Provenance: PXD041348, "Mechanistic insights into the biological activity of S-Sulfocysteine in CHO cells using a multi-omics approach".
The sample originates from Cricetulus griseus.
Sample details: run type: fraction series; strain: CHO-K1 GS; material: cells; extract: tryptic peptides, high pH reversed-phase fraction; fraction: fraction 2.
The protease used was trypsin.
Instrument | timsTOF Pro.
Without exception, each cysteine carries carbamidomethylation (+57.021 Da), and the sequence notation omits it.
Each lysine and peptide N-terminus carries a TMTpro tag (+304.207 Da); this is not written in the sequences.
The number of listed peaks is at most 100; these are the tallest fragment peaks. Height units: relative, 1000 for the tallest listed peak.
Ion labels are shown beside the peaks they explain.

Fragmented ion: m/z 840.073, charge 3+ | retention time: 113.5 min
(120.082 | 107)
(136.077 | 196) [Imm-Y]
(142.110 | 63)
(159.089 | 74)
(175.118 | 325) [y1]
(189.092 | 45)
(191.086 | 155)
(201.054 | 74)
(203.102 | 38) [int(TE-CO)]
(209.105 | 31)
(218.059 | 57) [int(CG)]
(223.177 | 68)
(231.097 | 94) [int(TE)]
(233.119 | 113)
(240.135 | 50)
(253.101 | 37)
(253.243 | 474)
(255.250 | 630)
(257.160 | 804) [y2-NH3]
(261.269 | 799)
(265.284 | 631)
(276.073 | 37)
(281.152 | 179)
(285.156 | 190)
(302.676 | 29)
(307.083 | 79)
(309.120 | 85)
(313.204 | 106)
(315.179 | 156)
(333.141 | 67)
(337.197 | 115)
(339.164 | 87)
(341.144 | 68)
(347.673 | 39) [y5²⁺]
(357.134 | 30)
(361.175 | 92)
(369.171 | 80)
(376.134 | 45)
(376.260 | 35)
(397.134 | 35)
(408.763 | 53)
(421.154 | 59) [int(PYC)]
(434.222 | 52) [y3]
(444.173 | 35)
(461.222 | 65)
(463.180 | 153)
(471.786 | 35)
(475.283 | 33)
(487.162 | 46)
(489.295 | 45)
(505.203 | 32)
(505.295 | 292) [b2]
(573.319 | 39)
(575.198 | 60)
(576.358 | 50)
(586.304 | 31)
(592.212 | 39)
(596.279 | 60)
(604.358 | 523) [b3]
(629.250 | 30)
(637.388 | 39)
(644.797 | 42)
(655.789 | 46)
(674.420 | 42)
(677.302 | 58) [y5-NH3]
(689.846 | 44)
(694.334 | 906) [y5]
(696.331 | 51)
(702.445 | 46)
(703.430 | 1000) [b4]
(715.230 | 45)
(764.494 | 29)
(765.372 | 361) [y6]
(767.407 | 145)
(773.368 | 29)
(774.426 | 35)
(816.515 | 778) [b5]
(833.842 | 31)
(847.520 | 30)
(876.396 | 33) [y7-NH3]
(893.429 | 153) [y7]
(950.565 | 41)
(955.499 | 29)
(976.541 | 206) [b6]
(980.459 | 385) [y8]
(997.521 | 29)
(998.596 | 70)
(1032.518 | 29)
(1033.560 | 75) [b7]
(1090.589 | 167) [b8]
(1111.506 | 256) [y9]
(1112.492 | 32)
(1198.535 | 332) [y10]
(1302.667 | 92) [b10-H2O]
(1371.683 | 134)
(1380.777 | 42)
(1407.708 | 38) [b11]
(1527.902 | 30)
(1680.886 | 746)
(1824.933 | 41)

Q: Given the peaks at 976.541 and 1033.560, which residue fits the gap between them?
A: Spacing 57.019 -> glycine (G), residue mass 57.021.

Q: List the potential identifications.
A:
1. AEVVLCGGTESMSQAPYCVR (prob. 0.99)

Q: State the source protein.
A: Unconventional myosin-Vb (I79_013090, G3HQI8), residues 1723 to 1742 (not unique: other genes encoding it, 1).